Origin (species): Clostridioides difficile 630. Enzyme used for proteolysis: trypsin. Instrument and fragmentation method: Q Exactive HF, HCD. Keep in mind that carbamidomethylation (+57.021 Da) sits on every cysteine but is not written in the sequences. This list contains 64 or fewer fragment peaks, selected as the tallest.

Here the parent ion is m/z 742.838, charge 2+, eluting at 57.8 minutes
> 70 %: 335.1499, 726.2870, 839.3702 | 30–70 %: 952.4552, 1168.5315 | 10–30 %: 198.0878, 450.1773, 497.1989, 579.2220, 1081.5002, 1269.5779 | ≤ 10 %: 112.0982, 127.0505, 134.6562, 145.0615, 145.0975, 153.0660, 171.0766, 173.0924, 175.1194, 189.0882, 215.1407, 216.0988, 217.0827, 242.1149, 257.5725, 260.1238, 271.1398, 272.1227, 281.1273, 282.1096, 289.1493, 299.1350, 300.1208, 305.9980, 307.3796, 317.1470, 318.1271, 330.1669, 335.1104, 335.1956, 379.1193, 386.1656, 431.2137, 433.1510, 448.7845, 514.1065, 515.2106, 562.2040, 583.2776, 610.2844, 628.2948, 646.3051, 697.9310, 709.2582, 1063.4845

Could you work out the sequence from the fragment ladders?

At charge 2+, a precursor m/z of 742.838 gives a neutral mass of 1483.661 Da.

y ladder, read from the C-terminal end, beginning with water plus a proton (19.018):
y1 175.1194: +156.1016 = R
y2 335.1499: +160.0305 = C(+57.02)
y3 450.1773: +115.0274 = D
y4 579.2220: +129.0447 = E
y5 726.2870: +147.0650 = F
y6 839.3702: +113.0832 = L/I
y7 952.4552: +113.0850 = L/I
y8 1081.5002: +129.0450 = E
y9 1168.5315: +87.0313 = S
y10 1269.5779: +101.0464 = T
How far from the last y ion to MH+? 215.09 = perhaps N + T, or Q + S (order unknown)

In the b series, reading runs from the N-terminus and begins at a proton (1.007):
b2 145.0615: +144.0542 = perhaps G + S (order unknown)
b3 216.0988: +71.0373 = A
b4 317.1470: +101.0482 = T
b? 646.3051: +329.1581 = a gap, left open

Reading, N- to C-terminus: <gap 144.0542>ATSELLFEDCR (unresolved stretches are given as masses). Read L as L or I.

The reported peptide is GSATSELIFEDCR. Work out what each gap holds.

The gap of 144.0542 is GS, calculated 144.053.
Peptide mass: 1483.661 Da (calculated).

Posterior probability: 99%
Explained peaks: 175.12: y1+; 335.15: y2+; 450.18: y3+; 579.22: y4+; 726.29: y5+; 839.37: y6+; 952.46: y7+; 1081.50: y8+; 1168.53: y9+; 1269.58: y10+; 145.06: b2+; 216.10: b3+; 317.15: b4+; 646.31: b7+; 318.13: y2-NH3+; 433.15: y3-NH3+; 709.26: y5-NH3+; 1063.48: y8-H2O+; 127.05: b2-H2O+; 198.09: b3-H2O+; 299.14: b4-H2O+; 386.17: b5-H2O+; 515.21: b6-H2O+; 628.29: b7-H2O+; 289.15: a4+; 145.10: internal-AT-CO; 171.08: internal-TS-H2O; 173.09: internal-AT; 189.09: internal-TS; 217.08: internal-SE; 242.11: internal-SAT-H2O; 260.12: internal-SAT; 330.17: internal-SEL; 431.21: internal-TSEL